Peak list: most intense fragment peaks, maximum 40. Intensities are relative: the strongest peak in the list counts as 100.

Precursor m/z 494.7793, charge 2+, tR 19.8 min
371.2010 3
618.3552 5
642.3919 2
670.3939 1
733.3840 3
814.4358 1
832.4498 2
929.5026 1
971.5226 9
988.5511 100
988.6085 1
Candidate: RVDLSVSGR
Confidence: fairly high, 90%
Not ruled out: none close
Formula: C40H73N15O14; Calculated monoisotopic mass: 987.5461 Da; Mass error: -2.1 ppm; Backbone bonds with an ion: 5 of 8; Protein match: TonB-dependent outer membrane receptor (CCNA_01155, A0A0H3C8S1); Protein positions: 610-618; Neutral mass: 987.544 Da; Specificity: one end was not made by the enzyme; Stretches of unproven order: L4-V6, S7-G8
Assigned peaks:
ion	m/z
b3	371.2010
y6	618.3552
a6	642.3919
b6	670.3939
y7	733.3840
b8	814.4358
y8	832.4498
precursor	988.5511

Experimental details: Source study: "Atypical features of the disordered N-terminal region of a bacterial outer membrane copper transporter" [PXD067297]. The sample was prepared from Caulobacter vibrioides NA1000. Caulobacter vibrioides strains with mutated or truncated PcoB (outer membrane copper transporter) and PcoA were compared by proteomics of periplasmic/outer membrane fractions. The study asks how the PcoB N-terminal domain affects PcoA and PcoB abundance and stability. Sample conditions: strain: NA1000; medium: PYE. Enzyme: trypsin. These spectra were measured on timsTOF Pro.